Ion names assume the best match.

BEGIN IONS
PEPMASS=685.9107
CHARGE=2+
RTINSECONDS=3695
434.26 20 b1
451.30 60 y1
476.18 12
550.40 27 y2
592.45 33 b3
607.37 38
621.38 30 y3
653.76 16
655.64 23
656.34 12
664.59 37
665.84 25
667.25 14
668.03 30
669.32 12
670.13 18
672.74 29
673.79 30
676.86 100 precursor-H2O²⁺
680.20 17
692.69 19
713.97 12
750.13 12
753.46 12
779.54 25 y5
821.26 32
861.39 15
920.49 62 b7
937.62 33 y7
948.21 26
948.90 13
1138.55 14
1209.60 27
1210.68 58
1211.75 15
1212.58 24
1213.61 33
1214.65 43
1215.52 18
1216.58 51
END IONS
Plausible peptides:
1. (+304.21)-ESASAAVK(+304.21) (prob. 99%)
Mods: a TMTpro tag on the N-terminus and a TMTpro tag on K8
Precursor mass error: +0.5 ppm
Intensity explained: 35%
Bonds covered: 5 of 7
Taxon: Mus musculus
Neutral mass: 1369.807 Da

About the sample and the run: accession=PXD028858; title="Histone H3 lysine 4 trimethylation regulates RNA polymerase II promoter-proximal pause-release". Taxonomy: Mus musculus. Sample details: strain: E14 embryonic stem cells, DPY30-mAID; material: cells; extract: immunoprecipitate; mixed conditions: vehicle (DMSO) 0 h and auxin 8 h; anti-RNA polymerase II and IgG control pull-downs. Enzyme used for proteolysis: trypsin. Instrument: Orbitrap Fusion Lumos; fragmentation: CID. MS2 resolution: low (0.5 m/z tolerance).